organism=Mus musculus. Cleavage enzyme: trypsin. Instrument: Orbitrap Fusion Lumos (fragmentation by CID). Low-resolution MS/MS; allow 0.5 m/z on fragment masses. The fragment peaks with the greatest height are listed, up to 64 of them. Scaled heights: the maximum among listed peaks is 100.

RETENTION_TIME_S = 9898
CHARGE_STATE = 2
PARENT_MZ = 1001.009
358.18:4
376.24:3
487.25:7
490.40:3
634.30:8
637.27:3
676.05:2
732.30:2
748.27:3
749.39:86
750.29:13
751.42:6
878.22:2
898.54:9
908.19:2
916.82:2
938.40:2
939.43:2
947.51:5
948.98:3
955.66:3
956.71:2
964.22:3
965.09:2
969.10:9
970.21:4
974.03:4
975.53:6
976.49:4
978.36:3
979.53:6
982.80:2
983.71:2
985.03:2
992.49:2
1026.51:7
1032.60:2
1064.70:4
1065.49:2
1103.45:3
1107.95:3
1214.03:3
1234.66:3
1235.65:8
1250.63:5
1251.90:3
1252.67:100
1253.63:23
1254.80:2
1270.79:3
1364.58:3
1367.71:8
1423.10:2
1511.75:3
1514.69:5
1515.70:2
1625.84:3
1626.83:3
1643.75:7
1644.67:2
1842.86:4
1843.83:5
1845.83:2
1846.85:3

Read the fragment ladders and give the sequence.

The precursor appears at m/z 1001.009 with charge 2+; its neutral mass is 2000.003 Da.

We read the y series from the C-terminus, starting from water plus a proton (19.018):
y1 376.24: +357.22 = K(+229.16)
y2 490.40: +114.16 = N
y3 637.27: +146.87 = F
y4 751.42: +114.15 = N
y5 898.54: +147.12 = F
y6 1026.51: +127.97 = Q
y8 1252.67: +226.16 = possibly E + P, or L/I + L/I
y9 1367.71: +115.04 = D
y10 1514.69: +146.98 = F
y11 1643.75: +129.06 = E
What is left from the last y ion to MH+: 357.26 = Q with the terminal +229.16

In the b series, reading runs from the N-terminus and begins at a proton (1.007):
b1 358.18: +357.17 = Q with the terminal +229.16
b2 487.25: +129.07 = E
b3 634.30: +147.05 = F
b4 749.39: +115.09 = D
b6 975.53: +226.14 = possibly E + P, or L/I + L/I
b7 1103.45: +127.92 = Q
b8 1250.63: +147.18 = F
b9 1364.58: +113.95 = N
b10 1511.75: +147.17 = F
Whole peptide (MH+, less water) minus the last b ion: 471.25 = possibly K(+229.16) + N

Combined: (tmt)-QEFD[226.14 Da]QFNFNK(tmt). These steps give only the mass of each gap.

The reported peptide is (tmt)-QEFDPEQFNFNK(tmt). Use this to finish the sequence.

PE weighs 226.095, for the gap of 226.14.
Its calculated mass is 2000.005 Da, and the precursor gives 2000.003.

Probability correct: 0.99
Peak annotations: {"358.18": "b1", "376.24": "y1", "487.25": "b2", "490.40": "y2", "634.30": "b3", "637.27": "y3", "732.30": "b4-NH3", "749.39": "b4", "750.29": "b4 iso1", "751.42": "y4", "898.54": "y5", "947.51": "a6", "975.53": "b6", "976.49": "b6 iso1", "1026.51": "y6", "1103.45": "b7", "1234.66": "y8-H2O", "1235.65": "y8-NH3", "1250.63": "b8", "1252.67": "y8", "1253.63": "y8 iso1", "1364.58": "b9", "1367.71": "y9", "1511.75": "b10", "1514.69": "y10", "1515.70": "y10 iso1", "1643.75": "y11", "1644.67": "y11 iso1"}